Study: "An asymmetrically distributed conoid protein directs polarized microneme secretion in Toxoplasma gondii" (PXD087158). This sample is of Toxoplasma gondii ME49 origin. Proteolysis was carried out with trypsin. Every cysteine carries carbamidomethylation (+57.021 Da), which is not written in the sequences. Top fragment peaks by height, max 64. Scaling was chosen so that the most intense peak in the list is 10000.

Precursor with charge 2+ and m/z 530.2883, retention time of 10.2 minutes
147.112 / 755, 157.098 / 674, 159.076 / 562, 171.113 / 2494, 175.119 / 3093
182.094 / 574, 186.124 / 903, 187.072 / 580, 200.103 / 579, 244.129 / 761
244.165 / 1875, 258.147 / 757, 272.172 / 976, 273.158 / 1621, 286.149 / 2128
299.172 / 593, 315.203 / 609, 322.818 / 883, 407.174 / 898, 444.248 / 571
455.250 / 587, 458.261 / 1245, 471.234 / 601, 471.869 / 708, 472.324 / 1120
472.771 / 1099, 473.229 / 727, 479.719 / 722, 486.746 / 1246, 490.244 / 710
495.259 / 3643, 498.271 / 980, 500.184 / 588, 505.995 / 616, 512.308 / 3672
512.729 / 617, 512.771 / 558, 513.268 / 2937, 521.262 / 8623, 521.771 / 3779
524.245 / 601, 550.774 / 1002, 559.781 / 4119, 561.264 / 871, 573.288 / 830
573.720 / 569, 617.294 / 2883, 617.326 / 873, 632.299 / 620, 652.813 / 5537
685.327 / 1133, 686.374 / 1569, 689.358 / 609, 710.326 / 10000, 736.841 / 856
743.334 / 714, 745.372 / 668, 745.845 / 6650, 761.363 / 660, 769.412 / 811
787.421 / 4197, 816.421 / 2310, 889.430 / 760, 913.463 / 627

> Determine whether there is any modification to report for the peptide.
Negative.

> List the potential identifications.
1. SGKTLEEAPK, probability 99%

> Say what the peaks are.
y1 147.112
y2 244.165
y3 315.203
y4 444.248
y5 573.288
y6 686.374
y7 787.421
y8 2+ 458.261
b3 273.158
b7 745.372
b8 816.421
b9 913.463
y7-H2O 769.412
parent-NH3 2+ 521.771

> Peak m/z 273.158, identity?
mz=273.158; ion=b3; description=the first 3 residues (SGK), charge 1+

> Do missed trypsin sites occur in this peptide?
1, on the C-terminal side of K3.